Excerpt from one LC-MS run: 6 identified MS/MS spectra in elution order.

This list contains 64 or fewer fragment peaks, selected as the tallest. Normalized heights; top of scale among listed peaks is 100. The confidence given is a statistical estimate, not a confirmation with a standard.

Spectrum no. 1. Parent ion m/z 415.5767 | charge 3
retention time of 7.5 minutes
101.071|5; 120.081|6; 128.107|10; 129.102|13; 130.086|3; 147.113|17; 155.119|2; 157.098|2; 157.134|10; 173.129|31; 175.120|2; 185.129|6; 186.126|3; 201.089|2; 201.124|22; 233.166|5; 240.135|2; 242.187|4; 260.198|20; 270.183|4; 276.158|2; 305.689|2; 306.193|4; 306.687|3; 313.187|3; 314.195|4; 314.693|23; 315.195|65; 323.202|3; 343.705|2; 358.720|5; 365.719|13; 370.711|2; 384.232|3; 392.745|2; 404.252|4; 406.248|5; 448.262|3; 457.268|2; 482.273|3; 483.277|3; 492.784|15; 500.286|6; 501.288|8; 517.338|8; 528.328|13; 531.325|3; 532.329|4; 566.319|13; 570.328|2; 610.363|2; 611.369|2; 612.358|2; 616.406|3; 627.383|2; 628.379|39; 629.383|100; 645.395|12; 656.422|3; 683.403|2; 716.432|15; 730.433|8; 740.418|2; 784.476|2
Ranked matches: {"IFAEQKPQKR": 0.90}
Modified residues: none; Monoisotopic mass: 1243.7037 Da; Error: +3.7 ppm; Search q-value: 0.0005; Source protein: Rubredoxin-oxygen oxidoreductase (roO, Q726B7); Location: 245-254; Taxon: Nitratidesulfovibrio vulgaris
Peak identities:
101.071|5 = imm Q; 120.081|6 = imm F; 128.107|10 = ?; 129.102|13 = ?; 130.086|3 = ?; 147.113|17 = ?; 155.119|2 = ?; 157.098|2 = ?; 157.134|10 = ?; 173.129|31 = ?; 175.120|2 = y1; 185.129|6 = ?; 186.126|3 = ?; 201.089|2 = ?; 201.124|22 = ?; 233.166|5 = a2; 240.135|2 = ?; 242.187|4 = ?; 260.198|20 = ?; 270.183|4 = ?; 276.158|2 = ?; 305.689|2 = ?; 306.193|4 = ?; 306.687|3 = ?; 313.187|3 = ?; 314.195|4 = ?; 314.693|23 = ?; 315.195|65 = ?; 323.202|3 = ?; 343.705|2 = ?; 358.720|5 = ?; 365.719|13 = ?; 370.711|2 = ?; 384.232|3 = y6-NH3++; 392.745|2 = y6++; 404.252|4 = ?; 406.248|5 = ?; 448.262|3 = y7-H2O++; 457.268|2 = y7++; 482.273|3 = ?; 483.277|3 = ?; 492.784|15 = y8++; 500.286|6 = ?; 501.288|8 = ?; 517.338|8 = ?; 528.328|13 = y4; 531.325|3 = ?; 532.329|4 = ?; 566.319|13 = y9++; 570.328|2 = ?; 610.363|2 = ?; 611.369|2 = ?; 612.358|2 = ?; 616.406|3 = ?; 627.383|2 = ?; 628.379|39 = ?; 629.383|100 = ?; 645.395|12 = ?; 656.422|3 = y5; 683.403|2 = ?; 716.432|15 = ?; 730.433|8 = ?; 740.418|2 = ?; 784.476|2 = y6

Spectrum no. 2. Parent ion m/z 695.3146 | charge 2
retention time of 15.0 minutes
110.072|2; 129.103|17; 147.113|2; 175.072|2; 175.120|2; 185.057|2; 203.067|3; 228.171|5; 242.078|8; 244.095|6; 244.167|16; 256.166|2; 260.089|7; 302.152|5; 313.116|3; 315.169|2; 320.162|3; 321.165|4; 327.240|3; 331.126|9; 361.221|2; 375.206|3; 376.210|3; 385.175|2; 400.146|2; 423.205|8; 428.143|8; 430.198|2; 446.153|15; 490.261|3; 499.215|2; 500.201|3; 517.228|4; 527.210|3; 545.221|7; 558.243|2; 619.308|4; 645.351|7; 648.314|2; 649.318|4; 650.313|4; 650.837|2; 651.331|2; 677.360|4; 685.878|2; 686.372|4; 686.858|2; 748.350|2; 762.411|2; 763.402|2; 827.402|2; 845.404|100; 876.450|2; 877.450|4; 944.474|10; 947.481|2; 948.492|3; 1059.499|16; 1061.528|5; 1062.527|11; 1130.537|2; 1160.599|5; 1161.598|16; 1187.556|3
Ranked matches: {"DSGADVPEEEVSR": 0.99}
Modified residues: none; Monoisotopic mass: 1388.6056 Da; Error: +6.5 ppm; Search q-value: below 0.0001; Source protein: Uncharacterized protein (DVU_0975, Q72DF4); Location: 8-20; Taxon: Nitratidesulfovibrio vulgaris
Peak identities:
110.072|2 = ?; 129.103|17 = ?; 147.113|2 = ?; 175.072|2 = a2; 175.120|2 = y1; 185.057|2 = b2-H2O; 203.067|3 = b2; 228.171|5 = ?; 242.078|8 = b3-H2O; 244.095|6 = GAD internal; 244.167|16 = ?; 256.166|2 = ?; 260.089|7 = b3; 302.152|5 = ?; 313.116|3 = b4-H2O; 315.169|2 = ?; 320.162|3 = ?; 321.165|4 = ?; 327.240|3 = ?; 331.126|9 = b4; 361.221|2 = y3; 375.206|3 = ?; 376.210|3 = ?; 385.175|2 = ?; 400.146|2 = ?; 423.205|8 = y7++; 428.143|8 = b5-H2O; 430.198|2 = ?; 446.153|15 = b5; 490.261|3 = y4; 499.215|2 = ?; 500.201|3 = ?; 517.228|4 = a6; 527.210|3 = b6-H2O; 545.221|7 = b6; 558.243|2 = ?; 619.308|4 = y5; 645.351|7 = ?; 648.314|2 = ?; 649.318|4 = ?; 650.313|4 = ?; 650.837|2 = ?; 651.331|2 = ?; 677.360|4 = ?; 685.878|2 = ?; 686.372|4 = ?; 686.858|2 = ?; 748.350|2 = y6; 762.411|2 = ?; 763.402|2 = ?; 827.402|2 = ?; 845.404|100 = y7; 876.450|2 = ?; 877.450|4 = ?; 944.474|10 = y8; 947.481|2 = ?; 948.492|3 = ?; 1059.499|16 = y9; 1061.528|5 = ?; 1062.527|11 = ?; 1130.537|2 = y10; 1160.599|5 = ?; 1161.598|16 = ?; 1187.556|3 = y11

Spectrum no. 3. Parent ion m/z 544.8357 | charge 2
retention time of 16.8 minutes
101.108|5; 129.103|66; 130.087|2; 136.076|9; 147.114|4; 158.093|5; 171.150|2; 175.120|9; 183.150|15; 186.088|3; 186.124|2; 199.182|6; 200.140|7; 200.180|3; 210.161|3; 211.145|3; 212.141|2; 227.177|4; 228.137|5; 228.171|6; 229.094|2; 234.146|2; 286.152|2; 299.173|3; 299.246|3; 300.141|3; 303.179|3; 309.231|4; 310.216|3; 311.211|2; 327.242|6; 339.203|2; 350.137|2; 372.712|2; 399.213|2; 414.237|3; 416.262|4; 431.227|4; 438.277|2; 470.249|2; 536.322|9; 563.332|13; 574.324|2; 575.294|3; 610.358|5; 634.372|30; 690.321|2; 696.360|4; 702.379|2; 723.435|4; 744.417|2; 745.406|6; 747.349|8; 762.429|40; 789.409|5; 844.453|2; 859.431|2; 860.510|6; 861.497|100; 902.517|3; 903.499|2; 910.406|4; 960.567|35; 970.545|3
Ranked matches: {"KVVQAFLQR": 0.99}
Modified residues: none; Monoisotopic mass: 1087.6502 Da; Error: +6.1 ppm; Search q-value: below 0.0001; Source protein: Methionine--tRNA ligase (metG, Q72AE2); Location: 101-109; Taxon: Nitratidesulfovibrio vulgaris
Peak identities:
101.108|5 = a1; 129.103|66 = ?; 130.087|2 = ?; 136.076|9 = ?; 147.114|4 = ?; 158.093|5 = y1-NH3; 171.150|2 = ?; 175.120|9 = y1; 183.150|15 = ?; 186.088|3 = ?; 186.124|2 = ?; 199.182|6 = ?; 200.140|7 = VQ-CO internal; 200.180|3 = ?; 210.161|3 = b2-H2O; 211.145|3 = b2-NH3; 212.141|2 = ?; 227.177|4 = ?; 228.137|5 = VQ internal; 228.171|6 = b2; 229.094|2 = ?; 234.146|2 = ?; 286.152|2 = y2-NH3; 299.173|3 = ?; 299.246|3 = a3; 300.141|3 = ?; 303.179|3 = y2; 309.231|4 = b3-H2O; 310.216|3 = b3-NH3; 311.211|2 = ?; 327.242|6 = b3; 339.203|2 = ?; 350.137|2 = ?; 372.712|2 = ?; 399.213|2 = ?; 414.237|3 = ?; 416.262|4 = y3; 431.227|4 = ?; 438.277|2 = b4-NH3; 470.249|2 = ?; 536.322|9 = precursor-NH3++; 563.332|13 = y4; 574.324|2 = ?; 575.294|3 = ?; 610.358|5 = ?; 634.372|30 = y5; 690.321|2 = ?; 696.360|4 = ?; 702.379|2 = ?; 723.435|4 = ?; 744.417|2 = ?; 745.406|6 = y6-NH3; 747.349|8 = ?; 762.429|40 = y6; 789.409|5 = ?; 844.453|2 = ?; 859.431|2 = ?; 860.510|6 = ?; 861.497|100 = y7; 902.517|3 = ?; 903.499|2 = ?; 910.406|4 = ?; 960.567|35 = y8; 970.545|3 = ?
Looks chimeric with: NALSQADQLK (2+), giving y1 147.11, b2 186.09, b3 299.17, y5 574.32, y6 702.38, y7 789.41

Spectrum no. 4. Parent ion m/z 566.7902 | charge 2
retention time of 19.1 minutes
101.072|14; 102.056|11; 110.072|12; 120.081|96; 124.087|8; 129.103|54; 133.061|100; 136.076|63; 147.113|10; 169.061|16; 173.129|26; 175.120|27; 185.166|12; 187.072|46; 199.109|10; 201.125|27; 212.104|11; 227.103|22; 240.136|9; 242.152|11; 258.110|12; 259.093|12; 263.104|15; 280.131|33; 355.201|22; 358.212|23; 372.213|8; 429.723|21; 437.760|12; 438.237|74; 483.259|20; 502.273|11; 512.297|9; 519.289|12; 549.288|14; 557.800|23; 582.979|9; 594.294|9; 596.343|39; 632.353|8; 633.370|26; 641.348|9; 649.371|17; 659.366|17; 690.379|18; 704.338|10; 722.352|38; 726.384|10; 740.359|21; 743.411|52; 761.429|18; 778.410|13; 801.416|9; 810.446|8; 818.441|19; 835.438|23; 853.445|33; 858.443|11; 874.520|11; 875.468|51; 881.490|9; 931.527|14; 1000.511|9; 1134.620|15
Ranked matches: {"EGAPEKQLFN": 0.99}
Modified residues: none; Monoisotopic mass: 1131.5560 Da; Error: +8.7 ppm; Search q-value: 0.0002; Source protein: Outer-membrane lipoprotein carrier protein (DVU_1668, Q72BG8); Location: 216-225; Taxon: Nitratidesulfovibrio vulgaris
Peak identities:
101.072|14 = imm Q; 102.056|11 = a1; 110.072|12 = ?; 120.081|96 = imm F; 124.087|8 = ?; 129.103|54 = ?; 133.061|100 = y1; 136.076|63 = ?; 147.113|10 = ?; 169.061|16 = b2-H2O; 173.129|26 = ?; 175.120|27 = ?; 185.166|12 = ?; 187.072|46 = b2; 199.109|10 = PE-CO internal; 201.125|27 = ?; 212.104|11 = ?; 227.103|22 = PE internal; 240.136|9 = ?; 242.152|11 = QL internal; 258.110|12 = b3; 259.093|12 = ?; 263.104|15 = y2-NH3; 280.131|33 = y2; 355.201|22 = PEK internal; 358.212|23 = ?; 372.213|8 = ?; 429.723|21 = y7-NH3++; 437.760|12 = ?; 438.237|74 = y7++; 483.259|20 = PEKQ internal; 502.273|11 = y9++; 512.297|9 = ?; 519.289|12 = ?; 549.288|14 = ?; 557.800|23 = ?; 582.979|9 = ?; 594.294|9 = b6-H2O; 596.343|39 = PEKQL internal; 632.353|8 = ?; 633.370|26 = ?; 641.348|9 = ?; 649.371|17 = y5; 659.366|17 = ?; 690.379|18 = ?; 704.338|10 = ?; 722.352|38 = b7-H2O; 726.384|10 = ?; 740.359|21 = b7; 743.411|52 = PEKQLF internal; 761.429|18 = ?; 778.410|13 = y6; 801.416|9 = ?; 810.446|8 = ?; 818.441|19 = ?; 835.438|23 = b8-H2O; 853.445|33 = b8; 858.443|11 = y7-NH3; 874.520|11 = ?; 875.468|51 = y7; 881.490|9 = ?; 931.527|14 = ?; 1000.511|9 = b9; 1134.620|15 = ?

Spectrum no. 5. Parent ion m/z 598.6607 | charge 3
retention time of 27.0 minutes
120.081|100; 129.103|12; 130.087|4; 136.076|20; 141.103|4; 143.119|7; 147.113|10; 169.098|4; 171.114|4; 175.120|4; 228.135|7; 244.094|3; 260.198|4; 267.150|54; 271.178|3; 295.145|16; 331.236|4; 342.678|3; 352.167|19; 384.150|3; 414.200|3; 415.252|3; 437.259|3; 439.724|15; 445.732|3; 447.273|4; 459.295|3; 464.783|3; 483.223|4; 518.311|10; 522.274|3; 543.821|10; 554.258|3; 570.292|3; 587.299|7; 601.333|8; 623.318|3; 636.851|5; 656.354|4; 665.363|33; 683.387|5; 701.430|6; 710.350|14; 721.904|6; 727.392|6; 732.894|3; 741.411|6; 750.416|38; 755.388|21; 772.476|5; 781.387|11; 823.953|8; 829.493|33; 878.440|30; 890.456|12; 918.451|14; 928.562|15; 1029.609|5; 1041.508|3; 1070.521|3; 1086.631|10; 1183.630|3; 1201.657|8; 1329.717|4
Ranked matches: {"FFGLGADGTVGANKQAIK": 0.99}
Modified residues: none; Monoisotopic mass: 1792.9472 Da; Error: +7.3 ppm; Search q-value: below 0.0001; Source protein: Pyruvate:ferredoxin oxidoreductase (poR, Q726T1); Location: 421-438; Taxon: Nitratidesulfovibrio vulgaris
Peak identities:
120.081|100 = imm F; 129.103|12 = y1-H2O; 130.087|4 = y1-NH3; 136.076|20 = ?; 141.103|4 = ?; 143.119|7 = GL-CO internal; 147.113|10 = y1; 169.098|4 = ?; 171.114|4 = GL internal; 175.120|4 = ?; 228.135|7 = GLG internal; 244.094|3 = GAD internal; 260.198|4 = y2; 267.150|54 = a2; 271.178|3 = ?; 295.145|16 = b2; 331.236|4 = y3; 342.678|3 = ?; 352.167|19 = b3; 384.150|3 = ?; 414.200|3 = ?; 415.252|3 = y8++; 437.259|3 = ?; 439.724|15 = ?; 445.732|3 = ?; 447.273|4 = ?; 459.295|3 = y4; 464.783|3 = y9++; 483.223|4 = ?; 518.311|10 = ?; 522.274|3 = b5; 543.821|10 = y11++; 554.258|3 = ?; 570.292|3 = ?; 587.299|7 = ?; 601.333|8 = y12++; 623.318|3 = ?; 636.851|5 = y13++; 656.354|4 = y14-H2O++; 665.363|33 = y14++; 683.387|5 = ?; 701.430|6 = y6; 710.350|14 = ?; 721.904|6 = y15++; 727.392|6 = ?; 732.894|3 = ?; 741.411|6 = y16-H2O++; 750.416|38 = y16++; 755.388|21 = ?; 772.476|5 = y7; 781.387|11 = ?; 823.953|8 = y17++; 829.493|33 = y8; 878.440|30 = ?; 890.456|12 = ?; 918.451|14 = ?; 928.562|15 = y9; 1029.609|5 = y10; 1041.508|3 = ?; 1070.521|3 = ?; 1086.631|10 = y11; 1183.630|3 = ?; 1201.657|8 = y12; 1329.717|4 = y14
Looks chimeric with: ERGPFPAYPASTFAER (3+), giving y1 175.12, b5 587.30, y5 623.32, y6 710.35, b7 755.39, y7 781.39, y8 878.44, b8 918.45, y9 1041.51

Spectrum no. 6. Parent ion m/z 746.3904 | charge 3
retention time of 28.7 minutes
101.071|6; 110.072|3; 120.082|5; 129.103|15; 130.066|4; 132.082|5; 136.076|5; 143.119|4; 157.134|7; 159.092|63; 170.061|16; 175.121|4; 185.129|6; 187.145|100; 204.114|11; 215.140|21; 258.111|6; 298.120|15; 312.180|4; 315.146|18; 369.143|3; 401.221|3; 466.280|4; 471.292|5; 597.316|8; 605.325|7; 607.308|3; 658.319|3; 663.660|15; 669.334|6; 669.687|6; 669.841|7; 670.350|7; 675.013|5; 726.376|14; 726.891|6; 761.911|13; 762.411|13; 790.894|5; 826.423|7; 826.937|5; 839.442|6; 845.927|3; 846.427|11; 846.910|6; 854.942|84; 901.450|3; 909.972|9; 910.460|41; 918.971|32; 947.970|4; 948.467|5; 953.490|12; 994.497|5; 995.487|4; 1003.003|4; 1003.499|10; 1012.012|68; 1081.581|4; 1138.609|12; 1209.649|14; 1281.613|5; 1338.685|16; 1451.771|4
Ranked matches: {"TIWQGEAIEAGKNLEMYRK": 0.99}
Modified residues: none; Monoisotopic mass: 2236.1310 Da; Error: +8.2 ppm; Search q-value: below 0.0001; Source protein: Tungsten containing formylmethanofuran dehydrogenase, subunit D (fwdD, Q6LXU9); Location: 10-28; Taxon: Methanococcus maripaludis
Peak identities:
101.071|6 = imm Q; 110.072|3 = ?; 120.082|5 = ?; 129.103|15 = y1-H2O; 130.066|4 = ?; 132.082|5 = ?; 136.076|5 = imm Y; 143.119|4 = ?; 157.134|7 = AI-CO internal; 159.092|63 = imm W; 170.061|16 = ?; 175.121|4 = ?; 185.129|6 = AI internal; 187.145|100 = a2; 204.114|11 = ?; 215.140|21 = b2; 258.111|6 = GEA internal; 298.120|15 = ?; 312.180|4 = ?; 315.146|18 = WQ internal; 369.143|3 = ?; 401.221|3 = b3; 466.280|4 = y3; 471.292|5 = ?; 597.316|8 = y4; 605.325|7 = y10++; 607.308|3 = ?; 658.319|3 = ?; 663.660|15 = ?; 669.334|6 = ?; 669.687|6 = ?; 669.841|7 = y11++; 670.350|7 = ?; 675.013|5 = y17+++; 726.376|14 = y12++; 726.891|6 = ?; 761.911|13 = y13++; 762.411|13 = y13++ isotope; 790.894|5 = ?; 826.423|7 = y14++; 826.937|5 = ?; 839.442|6 = y6; 845.927|3 = y15-H2O++; 846.427|11 = y15-NH3++; 846.910|6 = ?; 854.942|84 = y15++; 901.450|3 = ?; 909.972|9 = y16-H2O++; 910.460|41 = y16-NH3++; 918.971|32 = y16++; 947.970|4 = ?; 948.467|5 = ?; 953.490|12 = y7; 994.497|5 = ?; 995.487|4 = ?; 1003.003|4 = y17-H2O++; 1003.499|10 = y17-NH3++; 1012.012|68 = y17++; 1081.581|4 = y8; 1138.609|12 = y9; 1209.649|14 = y10; 1281.613|5 = ?; 1338.685|16 = y11; 1451.771|4 = y12

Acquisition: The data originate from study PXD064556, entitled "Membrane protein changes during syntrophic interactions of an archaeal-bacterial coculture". The study covers Nitratidesulfovibrio vulgaris str. Hildenborough and Methanococcus maripaludis S2. Recorded for this sample: material: whole cells; medium: CCMA medium, anaerobic, 37 °C; time: stationary phase. Digestion was done with trypsin. The instrument in this experiment was Orbitrap Exploris 480; ions were fragmented by HCD.